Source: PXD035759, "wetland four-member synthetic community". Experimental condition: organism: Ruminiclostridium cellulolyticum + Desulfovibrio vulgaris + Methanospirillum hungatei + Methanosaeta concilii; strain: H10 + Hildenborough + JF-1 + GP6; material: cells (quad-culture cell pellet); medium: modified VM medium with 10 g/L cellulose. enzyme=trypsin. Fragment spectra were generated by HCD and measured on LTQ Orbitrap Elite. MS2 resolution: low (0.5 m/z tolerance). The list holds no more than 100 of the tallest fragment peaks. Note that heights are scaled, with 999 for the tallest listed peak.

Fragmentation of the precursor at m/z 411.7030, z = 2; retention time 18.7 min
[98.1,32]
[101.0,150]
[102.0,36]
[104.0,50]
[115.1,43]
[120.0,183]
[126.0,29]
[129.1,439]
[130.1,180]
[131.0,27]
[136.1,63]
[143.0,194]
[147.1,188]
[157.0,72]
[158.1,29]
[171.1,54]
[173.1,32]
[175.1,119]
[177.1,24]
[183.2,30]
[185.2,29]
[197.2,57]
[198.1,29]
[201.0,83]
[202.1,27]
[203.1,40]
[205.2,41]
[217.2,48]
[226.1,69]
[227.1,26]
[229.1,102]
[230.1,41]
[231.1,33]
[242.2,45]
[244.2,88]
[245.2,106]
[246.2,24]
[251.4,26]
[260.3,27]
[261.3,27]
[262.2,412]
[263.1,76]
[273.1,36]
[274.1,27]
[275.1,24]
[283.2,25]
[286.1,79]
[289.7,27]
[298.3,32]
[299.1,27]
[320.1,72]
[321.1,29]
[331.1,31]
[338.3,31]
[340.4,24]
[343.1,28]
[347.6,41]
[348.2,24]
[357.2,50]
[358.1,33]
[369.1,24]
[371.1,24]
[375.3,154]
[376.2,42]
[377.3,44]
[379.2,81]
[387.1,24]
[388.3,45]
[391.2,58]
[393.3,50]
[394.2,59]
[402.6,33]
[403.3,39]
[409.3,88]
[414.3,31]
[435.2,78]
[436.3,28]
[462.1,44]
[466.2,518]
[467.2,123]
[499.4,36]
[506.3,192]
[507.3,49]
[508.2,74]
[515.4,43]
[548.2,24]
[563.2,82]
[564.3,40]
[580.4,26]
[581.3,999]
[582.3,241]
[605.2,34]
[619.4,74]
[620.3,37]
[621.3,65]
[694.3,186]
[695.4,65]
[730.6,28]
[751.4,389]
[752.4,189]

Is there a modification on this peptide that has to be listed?
The answer is no.

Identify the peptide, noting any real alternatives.
AGIDGFDK
Estimated confidence: 99%
Alternatives: n/a

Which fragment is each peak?
101.0,a2
120.0,F immonium
129.1,b2
147.1,y1
242.2,b3
244.2,y2-H2O
245.2,y2-NH3
262.2,y2
357.2,b4
409.3,y3
414.3,b5
466.2,y4
467.2,y4 M+1
563.2,y5-H2O
581.3,y5
582.3,y5 M+1
694.3,y6
695.4,y6 M+1
751.4,y7
752.4,y7 M+1

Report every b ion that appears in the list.
b2, b3, b4 and b5.

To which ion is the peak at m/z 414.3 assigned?
Ion: b5. m/z: 414.3. Corresponds to the first 5 residues (AGIDG), charge 1+.